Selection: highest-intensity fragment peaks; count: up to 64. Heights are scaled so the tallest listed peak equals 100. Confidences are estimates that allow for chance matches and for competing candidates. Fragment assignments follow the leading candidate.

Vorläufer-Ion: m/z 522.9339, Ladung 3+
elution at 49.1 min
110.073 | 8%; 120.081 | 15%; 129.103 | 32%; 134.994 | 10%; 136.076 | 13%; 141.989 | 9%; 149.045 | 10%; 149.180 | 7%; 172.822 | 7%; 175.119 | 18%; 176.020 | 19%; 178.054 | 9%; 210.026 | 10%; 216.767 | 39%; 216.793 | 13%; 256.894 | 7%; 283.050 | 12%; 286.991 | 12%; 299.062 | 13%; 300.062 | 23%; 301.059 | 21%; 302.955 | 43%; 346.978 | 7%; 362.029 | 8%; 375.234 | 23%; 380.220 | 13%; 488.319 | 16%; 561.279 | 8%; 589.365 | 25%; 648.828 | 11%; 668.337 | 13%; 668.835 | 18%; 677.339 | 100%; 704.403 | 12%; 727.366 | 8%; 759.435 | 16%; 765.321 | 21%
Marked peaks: 136.076 immonium Y | 175.119 y1 | 375.234 y3 | 488.319 y4 | 589.365 y5 | 648.828 y11^2 | 668.337 y12-18^2 | 668.835 y12-18^2 isotope | 677.339 y12^2
Best hit: GGVGSRADYDTLSLR
Chance of being right: 99%
Next best: none
Precursor mass error: +0.1 ppm
From protein: Plakophilin-3 (PKP3, Q9Y446)
Position in protein: 168-182
Measured neutral mass: 1565.780 Da

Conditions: The origin of the sample is Homo sapiens. Affinity purification–mass spectrometry to identify interaction partners of the histone acetyltransferase KAT6A. FLAG-HA-tagged wild-type KAT6A, a winged helix WH1 KQ-AA DNA-binding mutant and a FLAG-HA-GFP control were stably expressed in HEK293 cells and immunoprecipitated, in biological triplicates. Sample conditions: strain: HEK293; material: cells; extract: FLAG immunoprecipitation. Cleavage enzyme: trypsin. For these measurements the instrument was Q Exactive HF and fragmentation was done by HCD.